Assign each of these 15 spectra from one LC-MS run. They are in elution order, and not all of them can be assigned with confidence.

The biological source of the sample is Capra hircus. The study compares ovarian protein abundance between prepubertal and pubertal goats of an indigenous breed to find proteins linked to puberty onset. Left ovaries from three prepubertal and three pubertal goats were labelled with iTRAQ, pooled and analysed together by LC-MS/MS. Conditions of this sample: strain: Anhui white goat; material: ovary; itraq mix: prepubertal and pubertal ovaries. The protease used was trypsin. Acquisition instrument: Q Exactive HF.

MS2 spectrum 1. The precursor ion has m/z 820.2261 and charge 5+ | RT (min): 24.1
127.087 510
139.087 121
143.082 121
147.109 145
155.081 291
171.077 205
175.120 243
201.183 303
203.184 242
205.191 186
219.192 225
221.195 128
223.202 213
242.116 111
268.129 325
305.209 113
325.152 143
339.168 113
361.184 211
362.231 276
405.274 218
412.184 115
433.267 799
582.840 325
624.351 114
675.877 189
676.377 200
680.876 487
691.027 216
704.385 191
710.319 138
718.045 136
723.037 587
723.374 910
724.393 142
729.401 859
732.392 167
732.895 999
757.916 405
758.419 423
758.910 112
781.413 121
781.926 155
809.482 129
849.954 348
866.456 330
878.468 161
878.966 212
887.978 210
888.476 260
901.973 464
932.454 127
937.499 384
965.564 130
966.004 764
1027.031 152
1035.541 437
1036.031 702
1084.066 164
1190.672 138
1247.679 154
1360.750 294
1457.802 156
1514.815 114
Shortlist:
1) (+304.21)-GAP(+15.99)GEK(+304.21)GEGGPP(+15.99)GAAGPP(+15.99)GGSGP(+15.99)AGPP(+15.99)GP(+15.99)QGVK(+304.21)GER - 65%
Neutral mass: 4096.094 Da
Labelled peaks:
- y1, 175.120
- y3, 361.184
- y8, 1190.672
- y9, 1247.679
- y9^2, 624.351
- y10, 1360.750
- y10^2, 680.876
- y11, 1457.802
- y11^2, 729.401
- y12, 1514.815
- y12^2, 757.916
- y14^2, 849.954
- y15^2, 878.468
- y19^2, 1035.541
- y20^2, 1084.066
- y20^3, 723.037
- b1, 362.231
- b2, 433.267
- b5, 732.392
- b6^2, 582.840
- b8^2, 675.877
- b9^2, 704.385
- b10^2, 732.895
- b11^2, 781.413
- b13^2, 866.456
- b14^2, 901.973
- b15^2, 937.499
- b16^2, 966.004
- y19-NH3^2, 1027.031
- b10-NH3^2, 724.393
- a2, 405.274
- internal GP-CO, 127.087
- internal AA, 143.082
- internal GP, 155.081
- internal P(+15.99)G, 171.077
- internal GPP(+15.99), 268.129
- internal PP(+15.99)GA, 339.168
- internal P(+15.99)GP(+15.99)Q, 412.184
- tag ion, 305.209
- b8^2 isotope, 676.377
- y20^3 isotope, 723.374
- y12^2 isotope, 758.419
- y15^2 isotope, 878.966

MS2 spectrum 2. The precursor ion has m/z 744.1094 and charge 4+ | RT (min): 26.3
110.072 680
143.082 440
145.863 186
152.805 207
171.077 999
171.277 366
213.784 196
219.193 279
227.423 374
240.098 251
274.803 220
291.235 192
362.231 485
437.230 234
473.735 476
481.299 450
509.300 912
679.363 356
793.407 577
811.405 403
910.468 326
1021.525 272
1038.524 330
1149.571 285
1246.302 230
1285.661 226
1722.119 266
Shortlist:
1) (+304.21)-GFP(+15.99)GNP(+15.99)GAP(+15.99)GSPGPAGHQGAVGSP(+15.99)GPAGPR - 10%
2) (+304.21)-GFP(+15.99)GNP(+15.99)GAPGSP(+15.99)GPAGHQGAVGSP(+15.99)GPAGPR - 10%
3) (+304.21)-GFP(+15.99)GNPGAP(+15.99)GSP(+15.99)GPAGHQGAVGSP(+15.99)GPAGPR - 10%
Neutral mass: 2972.408 Da
Labelled peaks (first sequence):
- y9, 811.405
- y10, 910.468
- y12, 1038.524
- b1, 362.231
- b2, 509.300
- b4, 679.363
- b5, 793.407
- a2, 481.299
- internal P(+15.99)G, 171.077
- immonium H, 110.072

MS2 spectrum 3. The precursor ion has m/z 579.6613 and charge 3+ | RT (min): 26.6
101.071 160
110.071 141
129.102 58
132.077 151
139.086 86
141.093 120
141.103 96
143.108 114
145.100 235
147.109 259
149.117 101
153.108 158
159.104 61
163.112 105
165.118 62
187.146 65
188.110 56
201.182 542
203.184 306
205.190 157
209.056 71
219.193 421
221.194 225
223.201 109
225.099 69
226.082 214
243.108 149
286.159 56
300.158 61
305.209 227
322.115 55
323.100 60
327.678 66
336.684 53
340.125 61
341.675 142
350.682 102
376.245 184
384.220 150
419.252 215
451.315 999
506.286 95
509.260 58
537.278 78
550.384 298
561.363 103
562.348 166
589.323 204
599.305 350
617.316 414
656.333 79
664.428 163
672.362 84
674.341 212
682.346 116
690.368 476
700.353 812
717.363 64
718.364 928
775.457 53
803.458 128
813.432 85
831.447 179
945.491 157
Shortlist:
1) (+304.21)-ADGS(-18.01)TINQNVK(+304.21) - 50%
2) (+304.21)-AD(-18.01)GSTINQNVK(+304.21) - 40%
Neutral mass: 1735.962 Da
Labelled peaks (first sequence):
- y1, 451.315
- y2, 550.384
- y3, 664.428
- b1, 376.245
- b4, 617.316
- b5, 718.364
- b6, 831.447
- b7, 945.491
- y4-NH3, 775.457
- y10-H2O^2, 672.362
- b4-H2O, 599.305
- b5-H2O, 700.353
- b6-H2O, 813.432
- a4, 589.323
- a5, 690.368
- a6, 803.458
- immonium Q, 101.071
- tag ion, 305.209

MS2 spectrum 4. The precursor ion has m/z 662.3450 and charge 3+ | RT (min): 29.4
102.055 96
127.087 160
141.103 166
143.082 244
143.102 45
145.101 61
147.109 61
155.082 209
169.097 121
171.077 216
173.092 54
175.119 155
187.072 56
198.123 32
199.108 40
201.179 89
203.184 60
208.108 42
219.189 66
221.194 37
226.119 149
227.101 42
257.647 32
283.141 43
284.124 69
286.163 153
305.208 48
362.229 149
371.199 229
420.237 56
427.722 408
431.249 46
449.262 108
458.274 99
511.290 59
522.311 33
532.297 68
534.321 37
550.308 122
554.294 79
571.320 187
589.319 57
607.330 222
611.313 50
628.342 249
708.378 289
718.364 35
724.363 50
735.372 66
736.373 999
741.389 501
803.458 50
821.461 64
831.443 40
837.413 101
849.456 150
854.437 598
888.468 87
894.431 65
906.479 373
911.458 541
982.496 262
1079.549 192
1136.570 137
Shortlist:
1) (+304.21)-GSTGEIGPAGP(+15.99)P(+15.99)GP(+15.99)P(+15.99)GLR - 75%
Neutral mass: 1984.013 Da
Labelled peaks:
- y1, 175.119
- y4, 458.274
- y5, 571.320
- y5^2, 286.163
- y6, 628.342
- y7, 741.389
- y7^2, 371.199
- y8, 854.437
- y8^2, 427.722
- y9, 911.458
- y10, 982.496
- y11, 1079.549
- y12, 1136.570
- y15^2, 718.364
- b2, 449.262
- b3, 550.308
- b4, 607.330
- b5, 736.373
- b6, 849.456
- b7, 906.479
- y5-NH3, 554.294
- y6-NH3, 611.313
- y7-NH3, 724.363
- y8-NH3, 837.413
- y9-NH3, 894.431
- b4-H2O, 589.319
- b6-H2O, 831.443
- b7-H2O, 888.468
- a5, 708.378
- internal GP-CO, 127.087
- internal PA-CO, 141.103
- internal GP(+15.99)-CO, 143.082
- internal GP, 155.082
- internal PA, 169.097
- internal GP(+15.99), 171.077
- internal GE, 187.072
- internal P(+15.99)P(+15.99)-CO, 199.108
- internal GPA, 226.119
- internal P(+15.99)P(+15.99), 227.101
- internal GPAG, 283.141
- internal GP(+15.99)P(+15.99), 284.124
- immonium E, 102.055

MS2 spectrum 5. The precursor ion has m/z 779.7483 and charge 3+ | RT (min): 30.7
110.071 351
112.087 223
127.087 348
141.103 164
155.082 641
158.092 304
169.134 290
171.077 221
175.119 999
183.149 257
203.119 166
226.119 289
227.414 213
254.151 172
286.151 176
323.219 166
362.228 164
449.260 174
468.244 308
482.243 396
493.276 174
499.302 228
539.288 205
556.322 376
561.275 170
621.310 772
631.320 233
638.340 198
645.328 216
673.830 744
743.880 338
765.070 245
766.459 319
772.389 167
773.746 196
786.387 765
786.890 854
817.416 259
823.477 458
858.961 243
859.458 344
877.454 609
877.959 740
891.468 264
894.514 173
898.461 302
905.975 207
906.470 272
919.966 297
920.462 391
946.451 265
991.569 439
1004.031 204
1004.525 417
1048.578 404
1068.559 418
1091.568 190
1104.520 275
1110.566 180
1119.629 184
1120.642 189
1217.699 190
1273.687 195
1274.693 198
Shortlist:
1) (+304.21)-SGD(+57.02)RGETGPAGPAGPIGPVGAR - 70%
Neutral mass: 2336.223 Da
Labelled peaks:
- y1, 175.119
- y5, 499.302
- y6, 556.322
- y8, 766.459
- y9, 823.477
- y10, 894.514
- y11, 991.569
- y12, 1048.578
- y13, 1119.629
- y15, 1273.687
- y19^2, 858.961
- b2, 449.260
- b3, 621.310
- b6^2, 482.243
- b8^2, 561.275
- b10^2, 645.328
- b11^2, 673.830
- b14^2, 786.387
- b16^2, 891.468
- b17^2, 919.966
- y1-NH3, 158.092
- y3-NH3, 286.151
- y6-NH3, 539.288
- y17-NH3^2, 743.880
- y18-NH3^2, 772.389
- b5-NH3, 817.416
- b6-NH3, 946.451
- b8-NH3, 1104.520
- p-H2O^3, 773.746
- internal GP-CO, 127.087
- internal GP, 155.082
- internal GPA, 226.119
- internal GPV, 254.151
- internal PAGPIG, 493.276
- immonium R-NH3, 112.087
- b14^2 isotope, 786.890
- y19^2 isotope, 859.458
- b17^2 isotope, 920.462
- y15 isotope, 1274.693

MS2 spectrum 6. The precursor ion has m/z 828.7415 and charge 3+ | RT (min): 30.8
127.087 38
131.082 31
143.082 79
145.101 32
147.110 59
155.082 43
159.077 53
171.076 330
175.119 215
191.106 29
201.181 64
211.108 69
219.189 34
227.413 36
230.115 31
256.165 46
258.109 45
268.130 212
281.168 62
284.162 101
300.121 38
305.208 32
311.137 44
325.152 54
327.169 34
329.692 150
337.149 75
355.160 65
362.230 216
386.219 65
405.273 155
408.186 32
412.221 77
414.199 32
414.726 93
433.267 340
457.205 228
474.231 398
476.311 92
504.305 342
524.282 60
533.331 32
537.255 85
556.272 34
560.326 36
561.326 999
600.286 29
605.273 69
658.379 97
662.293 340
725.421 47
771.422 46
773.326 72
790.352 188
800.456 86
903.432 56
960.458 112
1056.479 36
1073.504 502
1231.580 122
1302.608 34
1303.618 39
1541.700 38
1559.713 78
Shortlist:
1) (+304.21)-GAAGPP(+15.99)GPP(+15.99)GSAGTP(+15.99)GLQGMP(+15.99)GER - 75%
Neutral mass: 2483.203 Da
Labelled peaks:
- y1, 175.119
- y4, 474.231
- y5, 605.273
- y6, 662.293
- y7, 790.352
- y8, 903.432
- y9, 960.458
- y10, 1073.504
- y10^2, 537.255
- y12, 1231.580
- y13, 1302.608
- y16, 1559.713
- b1, 362.230
- b2, 433.267
- b3, 504.305
- b4, 561.326
- b5, 658.379
- b6, 771.422
- y4-NH3, 457.205
- y7-NH3, 773.326
- y10-NH3, 1056.479
- y16-H2O, 1541.700
- a2, 405.273
- a3, 476.311
- a4, 533.331
- internal GP-CO, 127.087
- internal SA-CO, 131.082
- internal AA, 143.082
- internal GP, 155.082
- internal SA, 159.077
- internal P(+15.99)G, 171.076
- internal PP(+15.99), 211.108
- internal AGT, 230.115
- internal P(+15.99)GS, 258.109
- internal GPP(+15.99), 268.130
- internal P(+15.99)GL, 284.162
- internal P(+15.99)GE, 300.121
- internal GPP(+15.99)G, 325.152
- internal PP(+15.99)GS, 355.160
- internal P(+15.99)GLQ, 412.221
- y13 isotope, 1303.618

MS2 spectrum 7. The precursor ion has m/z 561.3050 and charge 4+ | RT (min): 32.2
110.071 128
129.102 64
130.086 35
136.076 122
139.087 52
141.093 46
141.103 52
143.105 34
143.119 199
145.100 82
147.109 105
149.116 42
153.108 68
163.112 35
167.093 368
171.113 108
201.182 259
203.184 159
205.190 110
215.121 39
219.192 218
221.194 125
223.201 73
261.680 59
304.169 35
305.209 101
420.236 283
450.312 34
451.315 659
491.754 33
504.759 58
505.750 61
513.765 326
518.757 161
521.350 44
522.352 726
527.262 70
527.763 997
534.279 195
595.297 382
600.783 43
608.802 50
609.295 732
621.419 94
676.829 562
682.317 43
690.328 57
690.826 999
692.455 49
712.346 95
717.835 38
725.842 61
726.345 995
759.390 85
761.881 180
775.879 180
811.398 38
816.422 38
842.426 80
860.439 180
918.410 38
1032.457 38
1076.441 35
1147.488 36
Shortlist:
1) (+304.21)-DNPQTH(+57.02)YYAVAVAK(+304.21) - 90%
PTMs: an iTRAQ 8-plex tag on the N-terminus, carbamidomethylation on H6 and an iTRAQ 8-plex tag on K14
Molecular formula: C87[13C]14H156N26[15N]2O29
Error: -4.2 ppm
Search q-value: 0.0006
Neutral mass: 2241.191 Da
Labelled peaks:
- y1, 451.315
- y2, 522.352
- y2^2, 261.680
- y3, 621.419
- y4, 692.455
- b1, 420.236
- b2, 534.279
- b4, 759.390
- b5, 860.439
- b6^2, 527.763
- b7^2, 609.295
- b8^2, 690.826
- b9^2, 726.345
- b10^2, 775.879
- b11^2, 811.398
- b5-H2O, 842.426
- b6-H2O^2, 518.757
- b7-NH3^2, 600.783
- b8-NH3^2, 682.317
- b9-NH3^2, 717.835
- internal AV-CO, 143.119
- internal AV, 171.113
- immonium H, 110.071
- immonium Y, 136.076
- tag ion, 305.209

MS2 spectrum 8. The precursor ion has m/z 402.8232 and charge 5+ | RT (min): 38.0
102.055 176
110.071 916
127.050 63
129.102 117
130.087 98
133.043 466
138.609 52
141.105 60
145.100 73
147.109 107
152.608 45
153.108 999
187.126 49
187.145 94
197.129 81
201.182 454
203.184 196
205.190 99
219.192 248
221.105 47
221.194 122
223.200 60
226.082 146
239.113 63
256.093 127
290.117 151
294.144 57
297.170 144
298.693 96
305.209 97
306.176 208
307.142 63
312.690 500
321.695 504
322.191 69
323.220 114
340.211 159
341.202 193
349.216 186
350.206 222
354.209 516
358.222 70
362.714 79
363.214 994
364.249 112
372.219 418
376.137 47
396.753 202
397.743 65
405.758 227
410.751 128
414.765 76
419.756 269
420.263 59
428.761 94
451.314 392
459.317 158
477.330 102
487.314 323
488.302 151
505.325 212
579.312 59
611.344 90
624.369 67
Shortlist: not identified
Neutral mass: 2009.080 Da

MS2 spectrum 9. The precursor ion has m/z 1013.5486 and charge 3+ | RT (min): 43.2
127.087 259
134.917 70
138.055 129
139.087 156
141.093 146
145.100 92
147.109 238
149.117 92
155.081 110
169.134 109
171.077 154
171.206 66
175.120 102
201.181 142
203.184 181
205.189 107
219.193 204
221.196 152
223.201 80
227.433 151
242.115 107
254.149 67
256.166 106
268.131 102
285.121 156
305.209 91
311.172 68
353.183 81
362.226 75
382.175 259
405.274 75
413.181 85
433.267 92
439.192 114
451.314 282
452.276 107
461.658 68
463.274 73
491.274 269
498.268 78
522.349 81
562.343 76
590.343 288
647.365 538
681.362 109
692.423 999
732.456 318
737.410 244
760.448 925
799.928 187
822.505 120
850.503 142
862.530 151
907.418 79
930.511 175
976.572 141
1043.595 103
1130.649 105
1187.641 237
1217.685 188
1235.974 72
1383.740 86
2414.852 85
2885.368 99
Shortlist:
1) (+304.21)-GEVGLP(+15.99)GLSGPVGPP(+15.99)GNP(+15.99)GANGLP(+15.99)GAK(+304.21) - 70%
Neutral mass: 3037.624 Da
Labelled peaks:
- y1, 451.314
- y2, 522.349
- y4, 692.423
- y6, 862.530
- y7, 976.572
- y10, 1217.685
- y14^2, 799.928
- b2, 491.274
- b3, 590.343
- b4, 647.365
- b5, 760.448
- b7, 930.511
- b8, 1043.595
- b9, 1130.649
- b10, 1187.641
- a2, 463.274
- a3, 562.343
- a5, 732.456
- internal GP-CO, 127.087
- internal GP, 155.081
- internal P(+15.99)G, 171.077
- internal GPV, 254.149
- internal GPVG, 311.172
- tag ion, 305.209

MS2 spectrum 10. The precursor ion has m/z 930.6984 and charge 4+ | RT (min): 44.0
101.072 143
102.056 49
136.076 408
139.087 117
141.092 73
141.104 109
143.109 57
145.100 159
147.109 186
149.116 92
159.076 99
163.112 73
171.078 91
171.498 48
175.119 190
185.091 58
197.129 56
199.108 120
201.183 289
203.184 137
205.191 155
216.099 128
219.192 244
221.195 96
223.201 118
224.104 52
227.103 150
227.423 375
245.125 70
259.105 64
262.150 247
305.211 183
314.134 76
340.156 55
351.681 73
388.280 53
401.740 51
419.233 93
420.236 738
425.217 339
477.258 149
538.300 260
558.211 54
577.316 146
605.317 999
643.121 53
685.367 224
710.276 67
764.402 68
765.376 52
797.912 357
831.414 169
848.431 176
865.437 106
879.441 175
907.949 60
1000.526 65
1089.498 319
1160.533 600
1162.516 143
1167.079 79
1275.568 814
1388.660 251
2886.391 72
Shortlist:
1) (+304.21)-NGQPESEDK(+304.21)YGTTTSQLDADGS(-18.01)YFLYSR - 20%
2) (+304.21)-NGQPESEDK(+304.21)YGTTTSQLDAD(-18.01)GSYFLYSR - 15%
Neutral mass: 3718.764 Da
Labelled peaks (first sequence):
- y1, 175.119
- y2, 262.150
- y3, 425.217
- y4, 538.300
- y5, 685.367
- y6, 848.431
- y9, 1089.498
- y10, 1160.533
- y11, 1275.568
- y12, 1388.660
- y2-NH3, 245.125
- y6-NH3, 831.414
- internal PES, 314.134
- immonium Q, 101.072
- immonium E, 102.056
- immonium Y, 136.076
- tag ion, 305.211

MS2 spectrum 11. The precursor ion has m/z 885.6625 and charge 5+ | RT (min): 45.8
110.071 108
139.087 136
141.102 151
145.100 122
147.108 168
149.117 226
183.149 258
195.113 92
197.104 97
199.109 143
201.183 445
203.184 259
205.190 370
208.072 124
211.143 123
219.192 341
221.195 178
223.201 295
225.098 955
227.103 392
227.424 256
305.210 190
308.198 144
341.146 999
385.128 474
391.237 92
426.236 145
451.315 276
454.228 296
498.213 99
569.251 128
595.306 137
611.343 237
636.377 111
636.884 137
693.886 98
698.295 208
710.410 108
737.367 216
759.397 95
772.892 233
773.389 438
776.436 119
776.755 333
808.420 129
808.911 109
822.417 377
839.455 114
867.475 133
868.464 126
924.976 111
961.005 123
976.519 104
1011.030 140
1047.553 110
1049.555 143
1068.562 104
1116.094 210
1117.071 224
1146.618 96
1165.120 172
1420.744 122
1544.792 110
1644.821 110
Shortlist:
1) SHC(+57.02)IAEIDK(+304.21)DAVPENLPPLTADFAEDK(+304.21)EVC(+57.02)K(+304.21) - 99%
PTMs: carbamidomethylation on C3, an iTRAQ 8-plex tag on K9, an iTRAQ 8-plex tag on K27, carbamidomethylation on C30 and an iTRAQ 8-plex tag on K31
Molecular formula: C172[13C]21H311N48[15N]3O62S2
Error: -1.0 ppm
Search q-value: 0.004
Neutral mass: 4423.276 Da
Labelled peaks:
- y1, 451.315
- y2, 611.343
- y3, 710.410
- y4, 839.455
- y5^2, 636.377
- y6^2, 693.886
- y9^2, 867.475
- y10^2, 924.976
- y12^2, 1011.030
- y14^2, 1116.094
- y15^3, 776.755
- b2, 225.098
- b3, 385.128
- b4, 498.213
- b5, 569.251
- b6, 698.295
- b10^2, 737.367
- b11, 1544.792
- b11^2, 772.892
- b12^2, 822.417
- a2, 197.104
- internal LPP, 308.198
- internal PEN, 341.146
- internal PENL, 454.228
- internal PPLTAD, 595.306
- immonium H, 110.071
- tag ion, 305.210
- y5^2 isotope, 636.884

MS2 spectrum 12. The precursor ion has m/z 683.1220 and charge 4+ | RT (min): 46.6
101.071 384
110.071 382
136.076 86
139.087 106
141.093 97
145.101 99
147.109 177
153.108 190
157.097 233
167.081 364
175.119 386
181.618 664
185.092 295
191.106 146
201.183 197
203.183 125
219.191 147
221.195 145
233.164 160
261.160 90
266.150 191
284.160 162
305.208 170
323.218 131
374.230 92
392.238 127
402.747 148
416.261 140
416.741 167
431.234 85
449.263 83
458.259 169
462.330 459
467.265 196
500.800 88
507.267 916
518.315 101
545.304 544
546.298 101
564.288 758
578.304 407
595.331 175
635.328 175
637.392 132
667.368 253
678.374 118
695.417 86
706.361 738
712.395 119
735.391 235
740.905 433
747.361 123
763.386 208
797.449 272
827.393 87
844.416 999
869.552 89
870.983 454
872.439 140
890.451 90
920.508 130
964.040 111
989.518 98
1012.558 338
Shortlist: unidentified
Neutral mass: 2728.459 Da

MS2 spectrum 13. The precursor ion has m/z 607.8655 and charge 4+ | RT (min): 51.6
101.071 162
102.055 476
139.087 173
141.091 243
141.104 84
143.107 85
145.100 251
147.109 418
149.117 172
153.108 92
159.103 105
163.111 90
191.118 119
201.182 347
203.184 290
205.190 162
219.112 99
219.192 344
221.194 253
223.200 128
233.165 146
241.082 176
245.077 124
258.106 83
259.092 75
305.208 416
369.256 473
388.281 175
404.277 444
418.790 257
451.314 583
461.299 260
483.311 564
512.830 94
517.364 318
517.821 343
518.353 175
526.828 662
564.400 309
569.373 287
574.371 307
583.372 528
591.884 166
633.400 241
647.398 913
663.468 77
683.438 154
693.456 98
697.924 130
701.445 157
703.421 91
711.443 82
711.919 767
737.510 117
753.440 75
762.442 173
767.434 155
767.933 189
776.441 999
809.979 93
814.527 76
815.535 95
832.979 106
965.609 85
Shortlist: unknown
Neutral mass: 2427.433 Da

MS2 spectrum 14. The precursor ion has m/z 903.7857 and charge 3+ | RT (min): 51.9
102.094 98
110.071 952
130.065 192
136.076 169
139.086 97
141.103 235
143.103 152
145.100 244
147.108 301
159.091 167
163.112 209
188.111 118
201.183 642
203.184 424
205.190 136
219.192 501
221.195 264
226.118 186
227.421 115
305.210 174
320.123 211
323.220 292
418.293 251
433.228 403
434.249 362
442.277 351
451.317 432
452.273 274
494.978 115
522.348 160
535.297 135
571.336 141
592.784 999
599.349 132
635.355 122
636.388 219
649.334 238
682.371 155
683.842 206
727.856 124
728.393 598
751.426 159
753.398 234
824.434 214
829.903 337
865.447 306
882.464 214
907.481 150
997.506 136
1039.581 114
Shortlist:
1) (+304.21)-FFEHFGDLSSADAVMN(+0.98)NAK(+304.21) - 80%
2) (+304.21)-FFEHFGDLSSADAVMNN(+0.98)AK(+304.21) - 5%
Neutral mass: 2708.335 Da
Labelled peaks (first sequence):
- y1, 451.317
- y2, 522.348
- y3, 636.388
- y4, 751.426
- y5, 882.464
- b1, 452.273
- b2, 599.349
- b3, 728.393
- b4, 865.447
- b4^2, 433.228
- b7^2, 592.784
- b8^2, 649.334
- b9-H2O^2, 683.842
- internal FGD, 320.123
- immonium H, 110.071
- tag ion, 305.210

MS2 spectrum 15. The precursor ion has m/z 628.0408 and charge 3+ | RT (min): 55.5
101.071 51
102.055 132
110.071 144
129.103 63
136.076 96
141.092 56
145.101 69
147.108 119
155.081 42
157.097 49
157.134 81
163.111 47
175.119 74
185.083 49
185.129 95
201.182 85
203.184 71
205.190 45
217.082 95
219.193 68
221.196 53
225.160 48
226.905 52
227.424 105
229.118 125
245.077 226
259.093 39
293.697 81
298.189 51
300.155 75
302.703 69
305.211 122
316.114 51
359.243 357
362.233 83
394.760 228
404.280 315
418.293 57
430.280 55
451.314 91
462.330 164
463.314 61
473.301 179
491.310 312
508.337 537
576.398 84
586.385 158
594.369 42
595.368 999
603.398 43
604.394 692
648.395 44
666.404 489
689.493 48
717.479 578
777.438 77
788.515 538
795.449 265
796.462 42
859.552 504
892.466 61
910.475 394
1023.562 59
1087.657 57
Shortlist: none found
Neutral mass: 1881.101 Da